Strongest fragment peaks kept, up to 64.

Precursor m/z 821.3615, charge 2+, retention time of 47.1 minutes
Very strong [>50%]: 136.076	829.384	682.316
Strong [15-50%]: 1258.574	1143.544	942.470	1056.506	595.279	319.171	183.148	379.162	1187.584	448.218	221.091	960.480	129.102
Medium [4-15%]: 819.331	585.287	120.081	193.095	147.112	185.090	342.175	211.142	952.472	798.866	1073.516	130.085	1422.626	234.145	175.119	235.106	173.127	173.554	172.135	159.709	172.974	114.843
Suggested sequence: YGYDSNLFSFESGR
How sure: confident, 99%
Formula: C74H100N18O25
Calculated monoisotopic mass: 1640.7107 Da
Precursor mass error: -1.4 ppm
Intensity explained: 65%
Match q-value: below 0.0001
Neutral mass: 1640.708 Da
Assignments: F immonium (120.081); Y immonium (136.076); y1 (175.119); a2 (193.095); b2 (221.091); internal-FS (235.106); y3 (319.171); y4 (448.218); y5 (595.279); y6 (682.316); y7 (829.384); y8 (942.470); y9 (1056.506); y10 (1143.544); y11 (1258.574)

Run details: The origin of the sample is Mus musculus. Proteins were digested with trypsin. Spectra from Orbitrap Fusion Lumos, fragmentation method HCD.